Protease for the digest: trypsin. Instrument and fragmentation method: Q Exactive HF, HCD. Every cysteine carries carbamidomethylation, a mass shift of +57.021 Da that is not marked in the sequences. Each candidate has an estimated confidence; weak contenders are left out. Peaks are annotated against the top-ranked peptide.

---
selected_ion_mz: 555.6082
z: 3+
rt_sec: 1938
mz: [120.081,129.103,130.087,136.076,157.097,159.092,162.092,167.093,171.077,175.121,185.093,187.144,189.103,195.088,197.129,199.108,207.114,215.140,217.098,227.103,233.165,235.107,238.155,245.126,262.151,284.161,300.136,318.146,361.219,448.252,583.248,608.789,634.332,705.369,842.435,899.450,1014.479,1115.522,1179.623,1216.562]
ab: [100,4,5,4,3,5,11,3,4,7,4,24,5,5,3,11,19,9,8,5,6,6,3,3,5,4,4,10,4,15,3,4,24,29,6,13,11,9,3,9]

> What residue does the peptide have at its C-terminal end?
Arginine, i.e. R.

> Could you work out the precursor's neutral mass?
Computed: 1663.803 Da. Method: (m/z − 1.00728) × 3.

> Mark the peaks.
y1 +R 175.121
y2 +S 262.151
y3 +V 361.219
y4 +S 448.252
y5 +W 634.332
y6 +A 705.369
y7 +H 842.435
y8 +G 899.450
y9 +D 1014.479
y10 +T 1115.522
y11 +T 1216.562
y11++ 608.789
b2 +FS 235.107
y2-NH3 245.126
b2-H2O 217.098
b3-H2O 318.146
a2 207.114
int(GH-CO) 167.093
int(TL-CO) 187.144
int(GH) 195.088
int(TL-H2O) 197.129
int(TL) 215.140
F immonium 120.081
W immonium 159.092

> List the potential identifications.
FSTLTTDGHAWSVSR
Confidence: 99%

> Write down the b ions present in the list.
b2.

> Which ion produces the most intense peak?
Ion F immonium is the peak at m/z 120.081: the immonium ion of phenylalanine.

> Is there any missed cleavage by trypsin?
No missed cleavages.